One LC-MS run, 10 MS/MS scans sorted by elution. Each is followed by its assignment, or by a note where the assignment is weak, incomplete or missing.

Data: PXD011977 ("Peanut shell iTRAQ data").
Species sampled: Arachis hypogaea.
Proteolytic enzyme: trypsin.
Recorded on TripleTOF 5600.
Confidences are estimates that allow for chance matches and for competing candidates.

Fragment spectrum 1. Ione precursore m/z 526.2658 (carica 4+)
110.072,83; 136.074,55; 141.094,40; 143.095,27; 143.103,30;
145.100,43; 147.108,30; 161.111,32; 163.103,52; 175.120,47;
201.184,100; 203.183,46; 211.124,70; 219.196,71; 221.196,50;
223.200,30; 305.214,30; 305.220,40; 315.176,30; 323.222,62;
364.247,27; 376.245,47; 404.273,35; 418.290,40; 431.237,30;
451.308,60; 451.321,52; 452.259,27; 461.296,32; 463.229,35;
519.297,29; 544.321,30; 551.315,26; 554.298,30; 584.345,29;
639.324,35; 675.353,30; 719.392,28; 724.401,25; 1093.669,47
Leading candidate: [iTRAQ8plex]-AHAASHVTDTMMLNAAR isolated at M+1
Confidence: fairly high, 90%
Modifications: an iTRAQ 8-plex tag on the N-terminus | Monoisotopic mass: 2100.0511 Da | Intensity explained: 23%
Ion assignments: 175.120 (y1+) | 431.237 (y4+) | 544.321 (y5+) | 675.353 (y6+) | 376.245 (b1+) | 584.345 (b3+) | 724.401 (b5-H2O+) | 639.324 (b10-H2O++) | 110.072 (imm H) | 305.214 (intact tag)

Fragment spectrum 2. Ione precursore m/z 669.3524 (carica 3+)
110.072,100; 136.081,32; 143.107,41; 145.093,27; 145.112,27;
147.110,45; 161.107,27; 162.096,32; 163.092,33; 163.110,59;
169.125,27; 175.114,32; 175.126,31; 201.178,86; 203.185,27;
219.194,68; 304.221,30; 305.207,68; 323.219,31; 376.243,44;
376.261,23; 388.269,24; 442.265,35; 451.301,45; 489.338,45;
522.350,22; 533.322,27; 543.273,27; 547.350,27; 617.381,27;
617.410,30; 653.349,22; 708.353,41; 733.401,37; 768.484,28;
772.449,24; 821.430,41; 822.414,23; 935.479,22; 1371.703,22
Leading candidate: [iTRAQ8plex]-ALQAGTSHNLGQNFSR isolated at M+1
Confidence: low, 55%
Ion assignments: 708.353 (y6+) | 821.430 (y7+) | 935.479 (y8+) | 376.243 (b1+) | 489.338 (b2+) | 617.381 (b3+) | 733.401 (b12-NH3++) | 110.072 (imm H)

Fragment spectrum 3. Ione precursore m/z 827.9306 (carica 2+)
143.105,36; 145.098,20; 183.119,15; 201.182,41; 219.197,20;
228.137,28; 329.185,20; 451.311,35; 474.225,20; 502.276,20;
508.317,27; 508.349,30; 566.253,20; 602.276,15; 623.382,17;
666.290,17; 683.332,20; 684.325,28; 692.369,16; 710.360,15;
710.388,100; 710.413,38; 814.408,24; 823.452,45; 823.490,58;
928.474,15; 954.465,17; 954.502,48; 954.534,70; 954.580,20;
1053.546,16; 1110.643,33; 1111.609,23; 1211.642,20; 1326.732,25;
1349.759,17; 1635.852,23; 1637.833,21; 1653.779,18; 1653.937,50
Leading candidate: LNTDTGVMLSDGK[iTRAQ8plex]
Confidence: high, 99%
Modifications: an iTRAQ 8-plex tag on K13 | Monoisotopic mass: 1653.8550 Da | Intensity explained: 42% | Organism: Arachis hypogaea
Ion assignments: 451.311 (y1+) | 508.349 (y2+) | 623.382 (y3+) | 710.388 (y4+) | 823.490 (y5+) | 954.534 (y6+) | 1110.643 (y8+) | 1211.642 (y9+) | 228.137 (b2+) | 329.185 (b3+) | 602.276 (b6+) | 683.332 (b7-H2O+) | 684.325 (b7-NH3+)

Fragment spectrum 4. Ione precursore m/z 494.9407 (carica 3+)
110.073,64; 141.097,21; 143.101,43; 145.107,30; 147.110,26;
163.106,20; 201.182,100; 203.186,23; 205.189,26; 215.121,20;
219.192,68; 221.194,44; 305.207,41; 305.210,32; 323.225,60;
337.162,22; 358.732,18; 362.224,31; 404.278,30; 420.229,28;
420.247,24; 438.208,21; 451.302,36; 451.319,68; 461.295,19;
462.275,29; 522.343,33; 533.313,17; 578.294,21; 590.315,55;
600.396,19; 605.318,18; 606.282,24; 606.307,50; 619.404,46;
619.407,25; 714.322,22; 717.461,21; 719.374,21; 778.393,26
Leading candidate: [iTRAQ8plex]-GVDSDLGAISSR isolated at M+2
Confidence: low, 45%
Ion assignments: 462.275 (y4+) | 533.313 (y5+) | 590.315 (y6+) | 461.295 (b2+) | 778.393 (b5+)

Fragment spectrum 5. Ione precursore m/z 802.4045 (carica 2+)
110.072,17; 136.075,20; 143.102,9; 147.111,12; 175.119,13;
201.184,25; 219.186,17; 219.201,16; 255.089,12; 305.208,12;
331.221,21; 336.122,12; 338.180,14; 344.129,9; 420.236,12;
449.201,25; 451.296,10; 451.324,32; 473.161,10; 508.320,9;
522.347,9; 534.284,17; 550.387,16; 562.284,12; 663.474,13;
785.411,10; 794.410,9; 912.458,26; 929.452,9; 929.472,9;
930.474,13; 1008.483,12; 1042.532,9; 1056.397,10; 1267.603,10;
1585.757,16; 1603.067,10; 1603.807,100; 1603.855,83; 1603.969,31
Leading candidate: IYGDIIPAPMSDRR
Confidence: medium, 75%
Ion assignments: 175.119 (y1+) | 331.221 (y2+) | 929.472 (y8+) | 1042.532 (y9+) | 449.201 (b4+) | 562.284 (b5+) | 136.075 (imm Y)

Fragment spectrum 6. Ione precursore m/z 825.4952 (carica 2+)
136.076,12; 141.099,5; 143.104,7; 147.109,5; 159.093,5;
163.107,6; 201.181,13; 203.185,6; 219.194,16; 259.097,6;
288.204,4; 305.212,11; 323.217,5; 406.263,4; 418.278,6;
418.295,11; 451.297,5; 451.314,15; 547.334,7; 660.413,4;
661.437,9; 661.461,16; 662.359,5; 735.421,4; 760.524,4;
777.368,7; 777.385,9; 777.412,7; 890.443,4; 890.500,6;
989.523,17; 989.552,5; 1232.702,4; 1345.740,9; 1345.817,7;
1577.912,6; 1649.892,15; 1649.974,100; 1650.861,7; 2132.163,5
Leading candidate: [iTRAQ8plex]-IEDDIVPLK[iTRAQ8plex]
Confidence: high, 99%
Modifications: an iTRAQ 8-plex tag on the N-terminus and an iTRAQ 8-plex tag on K9 | Monoisotopic mass: 1648.9861 Da | Intensity explained: 22% | Specificity: one end was not made by the enzyme
Ion assignments: 451.314 (y1+) | 661.461 (y3+) | 760.524 (y4+) | 1232.702 (y8+) | 418.295 (b1+) | 547.334 (b2+) | 662.359 (b3+) | 777.385 (b4+) | 989.552 (b6+) | 305.212 (intact tag)

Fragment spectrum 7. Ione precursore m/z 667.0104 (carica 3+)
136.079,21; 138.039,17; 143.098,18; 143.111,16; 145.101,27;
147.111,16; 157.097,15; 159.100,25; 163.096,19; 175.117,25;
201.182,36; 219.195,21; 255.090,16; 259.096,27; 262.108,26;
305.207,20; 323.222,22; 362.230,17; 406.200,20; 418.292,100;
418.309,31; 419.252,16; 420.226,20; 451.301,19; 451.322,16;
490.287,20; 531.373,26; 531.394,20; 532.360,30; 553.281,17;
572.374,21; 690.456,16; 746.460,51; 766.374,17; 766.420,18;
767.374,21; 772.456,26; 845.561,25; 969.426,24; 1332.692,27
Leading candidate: [iTRAQ8plex]-IISAGVNASDVN[Deamidated]FSSGR
Confidence: very low, 30%
Alternatives: [iTRAQ8plex]-IISAGVN[Deamidated]ASDVNFSSGR (very low, 30%); [iTRAQ8plex]-IISAGVNASDVNFSSGR isolated at M+1 (very low, 25%)
Ion assignments (top candidate): 175.117 (y1+) | 406.200 (y4+) | 553.281 (y5+) | 767.374 (y7+) | 969.426 (y9+) | 418.292 (b1+) | 531.373 (b2+) | 746.460 (b5+) | 305.207 (intact tag)

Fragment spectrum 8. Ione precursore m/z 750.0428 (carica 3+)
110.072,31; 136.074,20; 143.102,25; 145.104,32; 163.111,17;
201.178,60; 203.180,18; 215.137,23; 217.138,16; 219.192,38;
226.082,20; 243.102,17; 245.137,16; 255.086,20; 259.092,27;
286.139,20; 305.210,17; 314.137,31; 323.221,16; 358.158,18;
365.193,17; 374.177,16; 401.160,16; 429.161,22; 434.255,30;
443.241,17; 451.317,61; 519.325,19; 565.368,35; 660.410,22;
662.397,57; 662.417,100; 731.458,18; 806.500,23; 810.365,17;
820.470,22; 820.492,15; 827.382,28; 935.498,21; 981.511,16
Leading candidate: NQADVDAIMLEIDGTPNK[iTRAQ8plex]
Confidence: fairly high, 90%
Modifications: an iTRAQ 8-plex tag on K18 | Monoisotopic mass: 2247.1360 Da | Intensity explained: 33%
Ion assignments: 451.317 (y1+) | 565.368 (y2+) | 662.417 (y3+) | 820.492 (y5+) | 935.498 (y6+) | 827.382 (b8+) | 226.082 (b2-NH3+) | 810.365 (b8-NH3+) | 286.139 (int. ADV) | 358.158 (int. EID) | 374.177 (int. MLE)

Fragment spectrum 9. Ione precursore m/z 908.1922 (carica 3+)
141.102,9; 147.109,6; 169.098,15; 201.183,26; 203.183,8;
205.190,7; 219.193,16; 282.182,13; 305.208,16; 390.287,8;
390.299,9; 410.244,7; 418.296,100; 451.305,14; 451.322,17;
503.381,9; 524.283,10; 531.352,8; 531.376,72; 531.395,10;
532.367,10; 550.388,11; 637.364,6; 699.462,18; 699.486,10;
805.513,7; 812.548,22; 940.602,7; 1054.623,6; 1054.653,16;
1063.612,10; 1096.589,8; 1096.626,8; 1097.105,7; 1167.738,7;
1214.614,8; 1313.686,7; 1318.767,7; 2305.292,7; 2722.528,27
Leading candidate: [iTRAQ8plex]-LIPAIQNIEIVEGSGGPGTVK[iTRAQ8plex] with a sodium ion in place of a proton (+21.982 Da); the site is not settled
Confidence: fairly high, 90%
Organism: Arachis hypogaea
Ion assignments: 451.322 (y1+) | 550.388 (y2+) | 805.513 (y5+) | 1063.612 (y9+) | 1214.614 (y10+) | 1313.686 (y11+) | 1096.589 (y19++) | 2305.292 (y20+) | 418.296 (b1+) | 531.376 (b2+) | 699.462 (b4+) | 812.548 (b5+) | 940.602 (b6+) | 1054.653 (b7+) | 1167.738 (b8+) | 390.299 (a1+) | 503.381 (a2+) | 141.102 (int. PA-CO) | 169.098 (int. PA) | 282.182 (int. IPA) | 524.283 (int. PAIQN) | 637.364 (int. PAIQNI)

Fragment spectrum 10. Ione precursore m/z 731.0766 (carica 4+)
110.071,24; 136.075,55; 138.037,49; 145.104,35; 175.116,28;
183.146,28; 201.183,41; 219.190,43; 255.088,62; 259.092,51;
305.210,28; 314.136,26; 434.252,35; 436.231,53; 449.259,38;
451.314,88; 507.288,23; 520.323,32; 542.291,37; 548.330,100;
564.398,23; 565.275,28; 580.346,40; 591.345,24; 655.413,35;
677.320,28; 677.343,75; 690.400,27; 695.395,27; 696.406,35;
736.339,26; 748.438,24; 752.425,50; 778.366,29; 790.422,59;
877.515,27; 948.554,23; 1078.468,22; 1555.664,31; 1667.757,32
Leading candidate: [iTRAQ8plex]-SGVFGPYNYDELMGSLEGNEGFGR with a sodium ion in place of a proton (+21.982 Da) (unlocalised)
Confidence: low, 40%
Ion assignments: 175.116 (y1+) | 436.231 (y4+) | 565.275 (y5+) | 736.339 (y7+) | 449.259 (b2+) | 548.330 (b3+) | 695.395 (b4+) | 752.425 (b5+) | 136.075 (imm Y) | 305.210 (intact tag)